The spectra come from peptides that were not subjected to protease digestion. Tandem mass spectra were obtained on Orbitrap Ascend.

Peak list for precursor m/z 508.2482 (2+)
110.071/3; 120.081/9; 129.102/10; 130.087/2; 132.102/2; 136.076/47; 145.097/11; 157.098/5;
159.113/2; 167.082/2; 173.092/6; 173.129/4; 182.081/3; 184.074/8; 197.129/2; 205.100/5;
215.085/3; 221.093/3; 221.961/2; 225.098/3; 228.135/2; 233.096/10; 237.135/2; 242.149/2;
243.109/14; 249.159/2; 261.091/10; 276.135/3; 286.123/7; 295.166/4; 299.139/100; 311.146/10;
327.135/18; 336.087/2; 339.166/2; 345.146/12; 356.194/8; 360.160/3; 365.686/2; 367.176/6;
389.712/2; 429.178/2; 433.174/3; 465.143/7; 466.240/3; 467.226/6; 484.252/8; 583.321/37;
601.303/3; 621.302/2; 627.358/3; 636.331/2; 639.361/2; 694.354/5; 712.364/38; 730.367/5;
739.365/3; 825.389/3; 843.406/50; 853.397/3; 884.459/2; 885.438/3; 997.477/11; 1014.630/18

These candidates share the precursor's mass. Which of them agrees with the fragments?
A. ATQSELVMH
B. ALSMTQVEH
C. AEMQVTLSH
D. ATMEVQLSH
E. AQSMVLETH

ATMEVQLSH, labeled D. The number of matched b and y ions is 2 for A, 0 for B, 2 for C, 8 for D and 0 for E.

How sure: very strong, 99%
Annotation:
m/z 843.406: y7+
m/z 712.364: y6+
m/z 583.321: y5+
m/z 243.109: y2+
m/z 145.097: a2+
m/z 356.194: y3+
m/z 484.252: y4+
m/z 286.123: b3-H2O+
m/z 467.226: y4-NH3+
m/z 173.092: b2+
m/z 694.354: y6-H2O+
m/z 225.098: y2-H2O+
m/z 433.174: b4+
m/z 466.240: y4-H2O+
m/z 360.160: internal MEV
m/z 276.135: a3+
m/z 825.389: y7-H2O+
m/z 110.071: imm(H)